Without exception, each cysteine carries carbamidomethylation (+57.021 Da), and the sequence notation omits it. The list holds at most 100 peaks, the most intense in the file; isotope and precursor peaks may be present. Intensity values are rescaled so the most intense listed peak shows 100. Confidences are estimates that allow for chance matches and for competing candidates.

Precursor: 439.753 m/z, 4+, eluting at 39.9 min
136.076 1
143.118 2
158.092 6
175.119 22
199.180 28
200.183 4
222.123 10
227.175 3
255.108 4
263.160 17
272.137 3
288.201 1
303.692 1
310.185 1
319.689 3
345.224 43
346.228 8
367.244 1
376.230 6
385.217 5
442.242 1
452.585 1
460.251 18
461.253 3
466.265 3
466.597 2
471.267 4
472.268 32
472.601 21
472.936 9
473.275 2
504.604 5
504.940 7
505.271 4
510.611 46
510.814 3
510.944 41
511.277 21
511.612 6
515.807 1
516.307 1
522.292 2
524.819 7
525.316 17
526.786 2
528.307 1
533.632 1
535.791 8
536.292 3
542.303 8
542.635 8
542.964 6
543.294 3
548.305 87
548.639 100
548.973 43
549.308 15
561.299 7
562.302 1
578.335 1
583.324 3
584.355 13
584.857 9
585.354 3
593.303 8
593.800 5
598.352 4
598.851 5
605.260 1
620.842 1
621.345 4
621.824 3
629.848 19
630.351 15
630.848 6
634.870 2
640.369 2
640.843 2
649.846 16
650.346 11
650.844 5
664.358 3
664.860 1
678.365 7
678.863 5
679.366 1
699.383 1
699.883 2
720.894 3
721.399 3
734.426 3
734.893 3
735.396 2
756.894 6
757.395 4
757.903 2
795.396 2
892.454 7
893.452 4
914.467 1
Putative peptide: LIDRPLRPSFTDGLR (99%)
Mods: none
Molecular formula: C78H130N24O22
Bond coverage: 12 of 14
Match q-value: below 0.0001
Taxon: Amycolatopsis mediterranei
Annotated peaks:
mz,ion
158.092,y1-NH3
175.119,y1
199.180,a2
200.183,a2+i
227.175,b2
272.137,internal DR
288.201,y2
345.224,y3
346.228,y3+i
367.244,internal RPL
385.217,internal IDR
442.242,y4-H2O
460.251,y4
461.253,y4+i
472.268,y12³⁺
472.601,y12³⁺+i
472.936,y12³⁺+2i
473.275,y12³⁺+3i
510.611,y13³⁺
510.944,y13³⁺+i
511.277,y13³⁺+2i
511.612,y13³⁺+3i
515.807,b9-H2O²⁺
516.307,b9-H2O²⁺+i
524.819,b9²⁺
548.305,y14³⁺
548.639,y14³⁺+i
548.973,y14³⁺+2i
549.308,y14³⁺+3i
561.299,y5
562.302,y5+i
578.335,b5-NH3
598.352,b10²⁺
598.851,b10²⁺+i
605.260,internal PSFTDG
620.842,y11-H2O²⁺
629.848,y11²⁺
630.351,y11²⁺+i
630.848,y11²⁺+2i
699.383,y12-NH3²⁺
734.893,b13²⁺
735.396,b13²⁺+i
756.894,y13-NH3²⁺
757.395,y13-NH3²⁺+i
757.903,y13-NH3²⁺+2i
795.396,y7
892.454,y8
893.452,y8+i

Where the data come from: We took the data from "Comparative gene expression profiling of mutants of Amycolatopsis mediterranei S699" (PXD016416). The sample was sourced from Amycolatopsis mediterranei S699. Conditions of this sample: material: cells. Cleavage enzyme: trypsin. Instrument | Q Exactive.